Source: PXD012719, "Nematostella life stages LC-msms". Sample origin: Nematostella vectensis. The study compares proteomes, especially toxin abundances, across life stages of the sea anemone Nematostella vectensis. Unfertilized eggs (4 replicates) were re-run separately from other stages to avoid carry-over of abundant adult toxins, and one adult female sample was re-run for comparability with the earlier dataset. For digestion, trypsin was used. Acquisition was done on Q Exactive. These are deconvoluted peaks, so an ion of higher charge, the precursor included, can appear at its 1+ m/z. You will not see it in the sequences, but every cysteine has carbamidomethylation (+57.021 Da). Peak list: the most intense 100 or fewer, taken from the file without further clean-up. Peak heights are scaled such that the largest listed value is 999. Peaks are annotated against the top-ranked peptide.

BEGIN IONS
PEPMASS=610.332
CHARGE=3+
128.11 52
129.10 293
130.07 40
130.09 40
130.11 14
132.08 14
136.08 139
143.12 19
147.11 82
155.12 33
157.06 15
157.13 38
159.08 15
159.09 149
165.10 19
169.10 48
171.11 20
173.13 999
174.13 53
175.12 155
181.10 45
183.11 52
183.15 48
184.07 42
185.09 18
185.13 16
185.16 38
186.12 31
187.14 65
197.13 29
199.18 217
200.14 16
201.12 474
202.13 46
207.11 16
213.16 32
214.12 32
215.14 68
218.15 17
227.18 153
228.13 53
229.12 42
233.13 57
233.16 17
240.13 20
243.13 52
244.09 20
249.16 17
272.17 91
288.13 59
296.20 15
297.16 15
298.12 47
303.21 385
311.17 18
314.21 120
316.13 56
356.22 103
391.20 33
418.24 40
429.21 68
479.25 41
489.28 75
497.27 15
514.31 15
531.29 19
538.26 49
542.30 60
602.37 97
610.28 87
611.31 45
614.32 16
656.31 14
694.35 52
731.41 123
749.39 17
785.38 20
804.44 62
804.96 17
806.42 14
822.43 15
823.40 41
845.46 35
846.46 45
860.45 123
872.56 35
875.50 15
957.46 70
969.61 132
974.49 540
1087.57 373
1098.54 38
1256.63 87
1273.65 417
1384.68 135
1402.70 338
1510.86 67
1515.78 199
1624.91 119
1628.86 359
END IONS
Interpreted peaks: y(1) +R (175.12) | y(2) +K (303.21) | y(3) +D (418.24) | y(4) +A (489.28) | y(5) +L (602.37) | y(6) +E (731.41) | y(7) +E (860.45) | y(8) +N (974.49) | y(9) +I (1087.57) | y(10) +W (1273.65) | y(11) +E (1402.70) | y(12) +L (1515.78) | y(13) +L (1628.86) | b(2) +TV (201.12) | b(3) +L (314.21) | y(8)-17 (957.46) | y(10)-17 (1256.63) | y(11)-18 (1384.68) | y(12)-18^2+ (749.39) | y(13)-17^2+ (806.42) | b(2)-18 (183.11) | b(3)-18 (296.20) | a(2) (173.13) | int. LA-28 (157.13) | int. LA (185.13) | int. VL-28 (185.16) | int. LL-28 (199.18) | int. IN-28 (200.14) | int. VL (213.16) | int. LE-28 (215.14) | int. LL (227.18) | int. IN (228.13) | int. LE (243.13) | int. NE (244.09) | int. EW-28 (288.13) | int. EW-18 (298.12) | int. EW (316.13) | int. LLE (356.22) | int. LEW (429.21) | Imm-W (159.09) | a(2) 13C (174.13) | b(2) 13C (202.13)
Leading candidate: TVLLEWINEELADKR 99%
Molecular formula: C82H133N21O26 | Intensity explained: 72% | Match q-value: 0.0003